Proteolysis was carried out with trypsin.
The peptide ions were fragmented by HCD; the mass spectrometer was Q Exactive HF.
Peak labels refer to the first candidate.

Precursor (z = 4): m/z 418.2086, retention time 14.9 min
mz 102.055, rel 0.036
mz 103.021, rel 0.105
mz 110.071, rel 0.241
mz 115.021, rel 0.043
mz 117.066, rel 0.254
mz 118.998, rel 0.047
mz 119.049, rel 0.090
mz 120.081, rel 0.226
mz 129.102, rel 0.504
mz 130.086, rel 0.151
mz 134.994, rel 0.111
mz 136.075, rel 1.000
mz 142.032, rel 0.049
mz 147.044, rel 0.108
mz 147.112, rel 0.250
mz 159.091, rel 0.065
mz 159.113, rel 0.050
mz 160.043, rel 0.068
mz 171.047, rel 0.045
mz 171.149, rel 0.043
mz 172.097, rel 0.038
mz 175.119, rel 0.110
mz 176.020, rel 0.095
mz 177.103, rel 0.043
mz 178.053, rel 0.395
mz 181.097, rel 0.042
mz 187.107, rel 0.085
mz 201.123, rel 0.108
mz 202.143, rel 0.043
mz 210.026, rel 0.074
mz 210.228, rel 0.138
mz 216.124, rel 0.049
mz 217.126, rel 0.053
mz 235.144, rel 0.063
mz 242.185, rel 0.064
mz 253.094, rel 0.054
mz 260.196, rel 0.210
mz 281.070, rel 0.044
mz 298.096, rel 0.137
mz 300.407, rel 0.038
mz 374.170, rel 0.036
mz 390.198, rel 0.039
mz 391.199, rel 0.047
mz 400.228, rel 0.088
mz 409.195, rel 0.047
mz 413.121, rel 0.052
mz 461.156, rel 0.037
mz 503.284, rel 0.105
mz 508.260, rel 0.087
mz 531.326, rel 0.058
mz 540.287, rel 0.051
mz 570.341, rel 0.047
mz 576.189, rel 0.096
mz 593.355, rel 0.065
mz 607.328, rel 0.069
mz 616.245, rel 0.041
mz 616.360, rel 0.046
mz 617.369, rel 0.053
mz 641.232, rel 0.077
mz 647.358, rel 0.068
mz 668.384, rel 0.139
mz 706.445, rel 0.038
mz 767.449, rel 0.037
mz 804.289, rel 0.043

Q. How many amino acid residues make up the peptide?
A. Number of residues: 13.

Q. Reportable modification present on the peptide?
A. Yes, it has carbamidomethylation on C2.

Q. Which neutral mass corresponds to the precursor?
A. Using (m/z − 1.00728) × 4, the mass is 1668.805 Da.

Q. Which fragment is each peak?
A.
- H immonium, 110.071
- y1-H2O, 129.102
- y1-NH3, 130.086
- Y immonium, 136.075
- y1, 147.112
- y2-H2O, 242.185
- y2, 260.196
- int(HRD), 409.195
- int(C[+57.0215]HD), 413.121
- b3, 461.156
- int(VHRD), 508.260
- y4, 531.326
- b4, 576.189
- y5, 668.384
- y6, 767.449
- b6, 804.289

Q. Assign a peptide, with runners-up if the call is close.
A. YC[+57.0215]HDLDVVHRDLK
Certainty: 99%

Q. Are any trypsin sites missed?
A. Missed after R10; count 1.

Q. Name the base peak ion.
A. Ion: Y immonium. m/z: 136.075. Corresponds to the immonium ion of tyrosine.

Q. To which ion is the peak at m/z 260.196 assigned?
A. You are looking at y2 at m/z 260.196, which corresponds to the last 2 residues (LK), charge 1+.